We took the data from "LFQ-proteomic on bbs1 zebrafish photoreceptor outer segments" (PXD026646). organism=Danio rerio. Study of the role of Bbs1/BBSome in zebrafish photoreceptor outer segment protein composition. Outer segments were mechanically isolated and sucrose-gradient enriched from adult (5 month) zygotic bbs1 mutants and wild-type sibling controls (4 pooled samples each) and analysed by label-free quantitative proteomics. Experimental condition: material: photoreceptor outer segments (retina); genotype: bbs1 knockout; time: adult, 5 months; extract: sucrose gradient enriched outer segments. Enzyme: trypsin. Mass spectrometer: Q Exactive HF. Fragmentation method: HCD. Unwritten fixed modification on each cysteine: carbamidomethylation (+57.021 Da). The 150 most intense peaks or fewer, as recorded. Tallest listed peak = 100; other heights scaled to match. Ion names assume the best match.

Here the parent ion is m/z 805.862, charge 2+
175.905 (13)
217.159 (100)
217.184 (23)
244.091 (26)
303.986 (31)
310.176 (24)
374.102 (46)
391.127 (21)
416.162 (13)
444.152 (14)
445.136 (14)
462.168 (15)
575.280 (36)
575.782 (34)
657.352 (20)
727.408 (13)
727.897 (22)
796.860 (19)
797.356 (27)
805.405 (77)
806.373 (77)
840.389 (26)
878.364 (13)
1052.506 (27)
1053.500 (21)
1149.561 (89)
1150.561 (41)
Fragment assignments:
244.091  b2
310.176  y2
374.102  b3-NH3
391.127  b3
444.152  b4-H2O
445.136  b4-NH3
462.168  b4
575.280  y11^2+
575.782  y11^2+ iso1
796.860  parent-H2O^2+
797.356  parent-NH3^2+
1052.506  y10
1149.561  y11
1150.561  y11 iso1
Peptide: QDM[Oxidation]APPGGYGPVDYK
Posterior probability: 90%
Molecular formula: C71H103N17O24S; Calculated monoisotopic mass: 1609.7083 Da; Matched intensity: 49%; Backbone bonds with an ion: 5 of 14; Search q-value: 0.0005; Source protein: NADH dehydrogenase [ubiquinone] 1 alpha subcomplex subunit 13 (ndufa13, Q6PC49); Position in protein: 8-22; Order not shown by the fragments: Q1-D2, P6-D13, Y14-K15